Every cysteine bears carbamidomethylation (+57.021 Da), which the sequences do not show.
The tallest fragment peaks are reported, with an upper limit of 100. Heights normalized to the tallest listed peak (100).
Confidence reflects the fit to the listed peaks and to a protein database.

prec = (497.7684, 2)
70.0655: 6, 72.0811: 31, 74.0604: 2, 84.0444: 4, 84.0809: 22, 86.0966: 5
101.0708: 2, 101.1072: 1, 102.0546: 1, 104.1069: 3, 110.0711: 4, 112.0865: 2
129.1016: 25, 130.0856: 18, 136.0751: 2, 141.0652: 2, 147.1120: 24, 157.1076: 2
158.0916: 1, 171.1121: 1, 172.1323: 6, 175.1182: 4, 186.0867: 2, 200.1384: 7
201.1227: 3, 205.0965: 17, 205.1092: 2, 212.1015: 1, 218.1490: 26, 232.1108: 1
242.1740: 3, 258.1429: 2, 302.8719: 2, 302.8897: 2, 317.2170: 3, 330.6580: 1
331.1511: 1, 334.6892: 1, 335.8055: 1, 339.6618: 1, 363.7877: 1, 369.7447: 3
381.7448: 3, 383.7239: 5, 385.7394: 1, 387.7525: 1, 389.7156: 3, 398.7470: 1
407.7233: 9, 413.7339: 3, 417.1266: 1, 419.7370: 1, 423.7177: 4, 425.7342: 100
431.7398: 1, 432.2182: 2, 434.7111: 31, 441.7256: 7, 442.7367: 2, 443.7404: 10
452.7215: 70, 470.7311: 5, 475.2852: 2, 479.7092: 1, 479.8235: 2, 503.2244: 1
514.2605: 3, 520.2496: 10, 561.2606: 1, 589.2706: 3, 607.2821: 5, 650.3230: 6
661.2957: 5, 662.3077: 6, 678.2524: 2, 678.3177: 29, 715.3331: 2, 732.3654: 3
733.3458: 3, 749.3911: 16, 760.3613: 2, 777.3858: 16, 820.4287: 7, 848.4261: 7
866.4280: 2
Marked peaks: {"147.11": "y_1", "218.15": "y_2", "317.22": "y_3", "475.29": "y_5", "520.25": "b_4", "607.28": "b_5", "678.32": "b_6", "339.66": "b_6^2+", "777.39": "b_7", "848.43": "b_8", "129.10": "y_1-H2O", "130.09": "y_1-NH3", "200.14": "y_2-H2O", "201.12": "y_2-NH3", "503.22": "b_4-NH3", "589.27": "b_5-H2O", "661.30": "b_6-NH3", "330.66": "b_6-H2O^2+", "331.15": "b_6-NH3^2+", "760.36": "b_7-NH3", "650.32": "a_6", "749.39": "a_7", "820.43": "a_8", "258.14": "internal-SAV", "72.08": "Imm-V", "74.06": "Imm-T", "84.08": "Imm-K-NH3", "101.11": "Imm-K", "112.09": "Imm-R-NH3"}
ID: RTFDSAVAK
Conf.: 99%
Lower-ranked matches: none
Molecular formula: C43H71N13O14; Monoisotopic mass: 993.5243 Da; Share of listed intensity explained: 43%; Protein match: MICOS complex subunit Mic60 (Immt, Q8CAQ8); Location: 442-450; Organism: Mus musculus; Stretches of unproven order: R1-D4

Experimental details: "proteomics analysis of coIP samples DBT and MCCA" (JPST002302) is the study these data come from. Taxonomy: Mus musculus. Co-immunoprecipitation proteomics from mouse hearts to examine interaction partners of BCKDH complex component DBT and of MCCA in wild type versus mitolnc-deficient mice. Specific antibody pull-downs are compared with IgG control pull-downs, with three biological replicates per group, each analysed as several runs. Recorded for this sample: treatment: anti-DBT antibody pull-down. The proteins underwent trypsin digestion. Fragmentation: HCD; instrument: Q Exactive.